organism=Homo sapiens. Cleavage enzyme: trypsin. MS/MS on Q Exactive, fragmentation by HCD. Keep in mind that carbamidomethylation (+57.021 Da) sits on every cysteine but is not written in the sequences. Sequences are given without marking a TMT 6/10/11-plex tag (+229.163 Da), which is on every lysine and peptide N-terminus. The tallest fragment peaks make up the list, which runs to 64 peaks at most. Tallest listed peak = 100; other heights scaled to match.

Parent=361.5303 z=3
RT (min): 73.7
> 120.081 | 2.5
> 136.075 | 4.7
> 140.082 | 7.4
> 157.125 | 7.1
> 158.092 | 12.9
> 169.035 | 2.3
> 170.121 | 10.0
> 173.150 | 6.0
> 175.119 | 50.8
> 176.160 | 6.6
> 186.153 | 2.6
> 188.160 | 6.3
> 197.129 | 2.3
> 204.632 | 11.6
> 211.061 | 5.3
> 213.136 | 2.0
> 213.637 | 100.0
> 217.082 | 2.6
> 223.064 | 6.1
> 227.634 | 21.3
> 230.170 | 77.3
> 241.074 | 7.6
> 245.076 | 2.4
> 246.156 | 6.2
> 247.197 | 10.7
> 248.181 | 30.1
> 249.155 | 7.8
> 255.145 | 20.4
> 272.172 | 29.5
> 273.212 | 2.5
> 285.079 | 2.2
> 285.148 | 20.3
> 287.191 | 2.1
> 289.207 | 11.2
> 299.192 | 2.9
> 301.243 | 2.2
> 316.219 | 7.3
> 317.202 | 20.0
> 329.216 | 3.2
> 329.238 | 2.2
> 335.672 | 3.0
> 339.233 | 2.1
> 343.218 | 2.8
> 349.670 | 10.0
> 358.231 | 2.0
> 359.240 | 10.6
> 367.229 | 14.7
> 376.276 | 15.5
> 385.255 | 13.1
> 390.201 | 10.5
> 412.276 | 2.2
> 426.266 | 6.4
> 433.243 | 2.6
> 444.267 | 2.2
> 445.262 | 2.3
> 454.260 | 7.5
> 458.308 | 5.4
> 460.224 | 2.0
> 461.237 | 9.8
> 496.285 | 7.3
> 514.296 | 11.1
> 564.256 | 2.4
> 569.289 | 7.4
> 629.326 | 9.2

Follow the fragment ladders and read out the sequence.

For the precursor at m/z 361.5303 in charge state 3+, the neutral mass is 1081.569 Da.

The y series is read from the C-terminus and starts from water plus a proton (19.018):
y1 175.119: +156.101 = R
y2 272.172: +97.053 = P
y3 385.255: +113.083 = L/I
y4 514.296: +129.041 = E
y5 629.326: +115.030 = D
What is left from the last y ion to MH+: 453.25 = a gap that may be H + S, after taking off the terminal +229.16 (this step gives no order)

b ladder, starting at 1.007 for a proton, read from the N-terminus:
b1 317.202: +316.195 = S with the terminal +229.16
b2 454.260: +137.058 = H
b3 569.289: +115.029 = D

Answer: the peptide is SHDELPR, with calculated mass 1081.572 Da. Caveat: nothing in these steps tells L from I.

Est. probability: 99%
Peak annotations: [(175.119, "y1"), (272.172, "y2"), (385.255, "y3"), (514.296, "y4"), (629.326, "y5"), (317.202, "b1"), (454.260, "b2"), (227.634, "b2²⁺"), (569.289, "b3"), (285.148, "b3²⁺"), (349.670, "b4²⁺"), (158.092, "y1-NH3"), (255.145, "y2-NH3"), (496.285, "y4-H2O"), (289.207, "a1"), (426.266, "a2"), (230.170, "cleaved tag")]